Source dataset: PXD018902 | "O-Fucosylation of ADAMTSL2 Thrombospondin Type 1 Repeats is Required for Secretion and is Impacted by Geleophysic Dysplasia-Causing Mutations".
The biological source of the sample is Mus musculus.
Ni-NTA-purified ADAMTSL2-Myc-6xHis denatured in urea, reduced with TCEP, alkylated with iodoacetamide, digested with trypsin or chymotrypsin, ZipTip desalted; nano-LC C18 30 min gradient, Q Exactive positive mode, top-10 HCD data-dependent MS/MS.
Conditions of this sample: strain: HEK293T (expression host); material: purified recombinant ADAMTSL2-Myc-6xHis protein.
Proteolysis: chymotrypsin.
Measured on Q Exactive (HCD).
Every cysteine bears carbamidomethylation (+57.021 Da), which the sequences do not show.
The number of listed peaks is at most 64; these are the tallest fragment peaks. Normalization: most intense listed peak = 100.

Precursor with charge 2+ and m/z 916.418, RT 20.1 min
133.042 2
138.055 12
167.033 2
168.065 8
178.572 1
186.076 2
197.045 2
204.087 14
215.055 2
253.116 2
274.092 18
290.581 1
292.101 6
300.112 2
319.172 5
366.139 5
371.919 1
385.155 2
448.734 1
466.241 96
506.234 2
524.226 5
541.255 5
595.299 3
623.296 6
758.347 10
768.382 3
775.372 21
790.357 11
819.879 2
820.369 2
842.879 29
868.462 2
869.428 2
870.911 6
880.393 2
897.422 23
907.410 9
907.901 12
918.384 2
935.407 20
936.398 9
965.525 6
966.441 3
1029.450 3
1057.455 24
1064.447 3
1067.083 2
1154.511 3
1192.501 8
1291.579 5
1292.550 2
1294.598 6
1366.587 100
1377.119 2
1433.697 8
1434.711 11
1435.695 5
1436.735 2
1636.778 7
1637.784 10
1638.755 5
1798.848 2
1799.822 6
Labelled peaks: 253.116 (y2), 466.241 (y4), 775.372 (y7), 935.407 (y8), 1064.447 (y9), 1192.501 (y10), 1291.579 (y11), 385.155 (b3), 541.255 (b4), 768.382 (b6), 897.422 (b7), 1057.455 (b8), 1154.511 (b9), 1366.587 (b11), 790.357 (b13^2+), 758.347 (y7-NH3), 918.384 (y8-NH3), 524.226 (b4-NH3), 623.296 (b5-NH3), 880.393 (b7-NH3), 869.428 (a7), 907.410 (parent-H2O^2+), 907.901 (parent-NH3^2+), 133.042 (imm(C(cam)))
ID: (-17.03)-QLCRVQECPPDGRSF, almost certain, 99%
Monoisotopic mass: 1830.8141 Da; Share of listed intensity explained: 63%; Bond coverage: 9 of 14; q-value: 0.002; Taxon: Mus musculus; Precursor neutral mass: 1830.821 Da; Order not fixed by the main ion series: Q1-C3, P10-D11, G12-R13, S14-F15